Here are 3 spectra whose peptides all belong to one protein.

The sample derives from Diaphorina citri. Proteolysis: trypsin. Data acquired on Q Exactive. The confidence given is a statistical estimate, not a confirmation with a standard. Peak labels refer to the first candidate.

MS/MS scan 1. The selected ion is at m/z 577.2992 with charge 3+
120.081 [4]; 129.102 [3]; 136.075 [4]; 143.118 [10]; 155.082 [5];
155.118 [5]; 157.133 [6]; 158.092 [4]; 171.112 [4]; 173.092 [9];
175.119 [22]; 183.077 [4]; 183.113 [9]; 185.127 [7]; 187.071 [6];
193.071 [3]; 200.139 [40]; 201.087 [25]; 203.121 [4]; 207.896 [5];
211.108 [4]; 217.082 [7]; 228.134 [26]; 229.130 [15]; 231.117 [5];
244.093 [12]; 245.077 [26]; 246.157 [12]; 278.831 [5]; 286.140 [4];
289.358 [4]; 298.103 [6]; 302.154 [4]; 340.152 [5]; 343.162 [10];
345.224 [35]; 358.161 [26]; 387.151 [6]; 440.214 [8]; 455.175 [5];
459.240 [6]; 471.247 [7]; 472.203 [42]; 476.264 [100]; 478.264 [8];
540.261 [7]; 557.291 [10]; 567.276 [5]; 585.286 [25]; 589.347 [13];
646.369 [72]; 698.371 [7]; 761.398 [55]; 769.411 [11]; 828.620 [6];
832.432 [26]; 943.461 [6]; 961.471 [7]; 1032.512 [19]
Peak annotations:
175.119,y1 +R
246.157,y2 +A
345.224,y3 +V
476.264,y4 +M
589.347,y5 +I
646.369,y6 +G
761.398,y7 +D
832.432,y8 +A
961.471,y9 +E
1032.512,y10 +A
228.134,b2 +NL
343.162,b3 +D
472.203,b4 +E
585.286,b5 +I
698.371,b6 +I
769.411,b7 +A
158.092,y1-NH3
229.130,y2-NH3
459.240,y4-NH3
943.461,y9-H2O
211.108,b2-NH3
455.175,b4-NH3
567.276,b5-H2O
200.139,a2
557.291,a5
143.118,internal-GI-CO
157.133,internal-IA-CO
171.112,internal-GI
173.092,internal-AE-CO
183.077,internal-AE-H2O
185.127,internal-IA
187.071,internal-AD
201.087,internal-AE
203.121,internal-MV-CO
217.082,internal-DE-CO
231.117,internal-MV
244.093,internal-ADG
245.077,internal-DE
286.140,internal-DGI
302.154,internal-GIM
340.152,internal-LDE-H2O
358.161,internal-LDE
387.151,internal-AEAD
471.247,internal-LDEI
Peptide candidates:
1. NLDEIIAEADGIMVAR [almost certain]

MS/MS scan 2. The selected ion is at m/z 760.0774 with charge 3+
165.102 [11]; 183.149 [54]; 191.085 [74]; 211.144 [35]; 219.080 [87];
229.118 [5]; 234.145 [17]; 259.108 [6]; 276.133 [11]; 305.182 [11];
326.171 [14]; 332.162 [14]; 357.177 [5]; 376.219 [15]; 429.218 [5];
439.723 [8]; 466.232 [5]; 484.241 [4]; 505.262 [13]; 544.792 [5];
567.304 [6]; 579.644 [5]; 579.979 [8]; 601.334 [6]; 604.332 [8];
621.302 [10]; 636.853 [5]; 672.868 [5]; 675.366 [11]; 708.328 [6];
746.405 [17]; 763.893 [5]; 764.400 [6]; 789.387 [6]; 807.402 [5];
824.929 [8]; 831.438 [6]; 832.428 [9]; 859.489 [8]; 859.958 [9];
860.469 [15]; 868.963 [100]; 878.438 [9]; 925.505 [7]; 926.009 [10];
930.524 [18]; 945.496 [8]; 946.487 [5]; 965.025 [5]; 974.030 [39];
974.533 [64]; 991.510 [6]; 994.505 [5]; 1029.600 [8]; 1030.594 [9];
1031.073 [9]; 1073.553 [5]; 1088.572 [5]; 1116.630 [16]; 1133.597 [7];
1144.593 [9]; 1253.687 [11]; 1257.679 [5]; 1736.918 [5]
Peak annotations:
234.145,y2 +SK
305.182,y3 +A
376.219,y4 +A
505.262,y5 +E
604.332,y6 +V
675.366,y7 +A
746.405,y8 +A
859.489,y9 +I
930.524,y10 +A
1029.600,y11 +V
1116.630,y12 +S
1253.687,y13 +H
763.893,y16^2 +DSA
1736.918,y18 +PI
868.963,y18^2
925.505,y19^2 +L
974.030,y20^2 +P
219.080,b2 +SM
332.162,b3 +L
429.218,b4 +P
859.958,y18-H2O^2
965.025,y20-H2O^2
1144.593,b11-H2O
191.085,a2
183.149,internal-LP-CO
211.144,internal-LP
229.118,internal-ID
326.171,internal-PID
484.241,internal-PIDSA
621.302,internal-PIDSAH
764.400,y16^2 13C
926.009,y19^2 13C
974.533,y20^2 13C
Peptide candidates:
1. SMLPLPIDSAHSVAIAAVEAASK [almost certain]

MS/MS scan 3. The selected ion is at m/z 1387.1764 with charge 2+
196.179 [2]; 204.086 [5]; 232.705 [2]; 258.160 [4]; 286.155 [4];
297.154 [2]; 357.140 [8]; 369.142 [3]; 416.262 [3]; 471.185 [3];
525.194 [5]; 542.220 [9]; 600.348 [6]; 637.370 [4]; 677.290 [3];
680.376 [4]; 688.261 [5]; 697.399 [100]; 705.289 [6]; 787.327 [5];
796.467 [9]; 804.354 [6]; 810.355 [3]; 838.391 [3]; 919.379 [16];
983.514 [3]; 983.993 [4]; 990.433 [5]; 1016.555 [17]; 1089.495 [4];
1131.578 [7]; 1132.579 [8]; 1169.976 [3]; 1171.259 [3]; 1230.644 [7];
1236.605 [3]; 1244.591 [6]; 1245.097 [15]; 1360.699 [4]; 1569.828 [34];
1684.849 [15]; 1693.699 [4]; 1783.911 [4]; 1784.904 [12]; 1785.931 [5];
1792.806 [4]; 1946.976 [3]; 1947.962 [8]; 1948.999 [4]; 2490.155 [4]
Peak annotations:
416.262,y3 +QLR
600.348,y5 +PS
697.399,y6 +P
796.467,y7 +V
1016.555,y9 +GY
1131.578,y10 +D
1230.644,y11 +V
1569.828,y14 +PLE
1684.849,y15 +D
1783.911,y16 +V
1946.976,y17 +Y
1244.591,y23^2
286.155,b2 +VW
990.433,b9
1089.495,b10 +V
680.376,y6-NH3
258.160,a2
357.140,internal-PSGD
471.185,internal-PSGDN
542.220,internal-PSGDNA
1132.579,y10 13C
1245.097,y23^2 13C
Peptide candidates:
1. VWPSGDNAYVDPLEVDGYVPPSQLR [almost certain]

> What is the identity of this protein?
pyruvate kinase (LOC103517401, A0A3Q0JE86).

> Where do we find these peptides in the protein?
VWPSGDNAYVDPLEVDGYVPPSQLR (2-26), NLDEIIAEADGIMVAR (101-116), SMLPLPIDSAHSVAIAAVEAASK (222-244).

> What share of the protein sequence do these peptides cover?
64 of 362 residues; coverage 18%.